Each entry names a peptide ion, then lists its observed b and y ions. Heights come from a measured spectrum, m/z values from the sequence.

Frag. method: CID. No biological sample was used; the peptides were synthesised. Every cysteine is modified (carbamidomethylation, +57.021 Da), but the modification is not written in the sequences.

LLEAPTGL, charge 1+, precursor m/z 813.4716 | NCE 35
387.22 1.00 "y4"
458.26 0.27 "y5"
682.38 0.20 "b7"
625.36 0.09 "b6"
587.30 0.08 "y6"
427.26 0.06 "b4"
290.17 0.03 "y3"
524.31 0.03 "b5"
700.39 0.03 "y7"

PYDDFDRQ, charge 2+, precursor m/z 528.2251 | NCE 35
795.33 1.00 "y6"
491.18 0.24 "b4"
958.39 0.24 "y7"
565.27 0.23 "y4"
680.30 0.20 "y5"
455.19 0.16 "b7++"
479.70 0.16 "y7++"
376.15 0.14 "b3"
261.12 0.12 "b2"
303.18 0.12 "y2"
753.27 0.11 "b6"
418.20 0.09 "y3"
909.37 0.09 "b7"
638.25 0.05 "b5"
398.17 0.04 "y6++"

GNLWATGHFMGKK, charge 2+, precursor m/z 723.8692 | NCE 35
976.50 1.00 "y9"
905.47 0.71 "y8"
581.79 0.58 "y10++"
804.42 0.54 "y7"
695.36 0.52 "y12++"
638.34 0.48 "y11++"
1115.51 0.29 "b10"
1162.58 0.29 "y10"
610.34 0.25 "y5"
650.82 0.25 "b12++"
471.24 0.21 "b4"
700.34 0.21 "b7"
1300.63 0.21 "b12"
463.27 0.19 "y4"
643.32 0.17 "b6"
285.16 0.15 "b3"
747.40 0.15 "y6"
542.27 0.13 "b5"
837.40 0.13 "b8"
332.23 0.12 "y3"
984.47 0.12 "b9"
1172.53 0.10 "b11"
492.74 0.08 "b9++"
558.26 0.08 "b10++"
374.20 0.06 "y6++"
402.71 0.06 "y7++"
419.20 0.06 "b8++"
453.24 0.06 "y8++"
488.76 0.06 "y9++"
275.21 0.04 "y2"
1275.67 0.04 "y11"

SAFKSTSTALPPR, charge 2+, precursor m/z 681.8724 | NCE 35
929.51 1.00 "y9"
369.22 0.83 "y3"
994.52 0.64 "b10"
602.84 0.43 "y11++"
529.30 0.30 "y10++"
842.47 0.29 "y8"
741.43 0.20 "y7"
654.39 0.19 "y6"
482.31 0.15 "y4"
521.27 0.11 "b5"
553.35 0.11 "y5"
1057.60 0.10 "y10"
638.36 0.08 "y12++"
306.14 0.06 "b3"
622.32 0.06 "b6"
881.44 0.06 "b9"
434.24 0.05 "b4"
272.17 0.03 "y2"
709.35 0.03 "b7"
810.40 0.03 "b8"
1204.67 0.03 "y11"
546.29 0.02 "b11++"
1091.57 0.02 "b11"
1188.63 0.02 "b12"
371.22 0.01 "y7++"
465.26 0.01 "y9++"

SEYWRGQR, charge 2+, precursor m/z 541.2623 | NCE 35
433.23 1.00 "y6++"
907.41 0.18 "b7"
360.20 0.15 "y3"
217.08 0.09 "b2"
722.33 0.08 "b5"
175.12 0.07 "y1"
351.69 0.04 "y5++"
380.15 0.04 "b3"
497.75 0.03 "y7++"
779.35 0.03 "b6"
303.18 0.02 "y2"
361.67 0.02 "b5++"
516.30 0.02 "y4"
566.22 0.02 "b4"
702.38 0.01 "y5"

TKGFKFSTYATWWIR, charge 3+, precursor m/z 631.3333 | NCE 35
832.45 1.00 "y6"
474.28 0.41 "y3"
761.41 0.30 "y5"
660.36 0.25 "y4"
566.30 0.15 "b10++"
709.86 0.11 "b12++"
616.82 0.09 "b11++"
530.78 0.08 "b9++"
803.41 0.08 "y12++"
859.44 0.08 "b14++"
230.15 0.05 "b2"
288.20 0.05 "y2"
434.24 0.05 "b4"
995.51 0.05 "y7"
592.30 0.04 "y9++"
897.48 0.04 "b8"
1060.55 0.04 "b9"
1131.58 0.04 "b10"
498.26 0.03 "y7++"
548.78 0.03 "y8++"
562.33 0.03 "b5"
729.88 0.03 "y11++"
796.44 0.03 "b7"
330.68 0.02 "y4++"
381.21 0.02 "y5++"
398.72 0.02 "b7++"
416.73 0.02 "y6++"
449.25 0.02 "b8++"
709.40 0.02 "b6"
1183.59 0.02 "y9"
355.21 0.01 "b6++"
1096.56 0.01 "y8"
1232.63 0.01 "b11"
1330.66 0.01 "y10"

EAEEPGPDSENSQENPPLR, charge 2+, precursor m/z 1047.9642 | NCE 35
818.88 1.00 "y15++"
482.31 0.20 "y4"
883.40 0.09 "y16++"
1613.62 0.08 "b15"
596.35 0.05 "y5"
1155.44 0.05 "b11"
1270.60 0.04 "y11"
1636.76 0.04 "y15"
725.39 0.03 "y6"
940.48 0.03 "y8"
947.92 0.03 "y17++"
1054.53 0.03 "y9"
1482.68 0.03 "y13"
741.84 0.02 "y13++"
853.45 0.02 "y7"
1499.58 0.02 "b14"
385.26 0.01 "y3"
1183.57 0.01 "y10"
1370.53 0.01 "b13"
1539.70 0.01 "y14"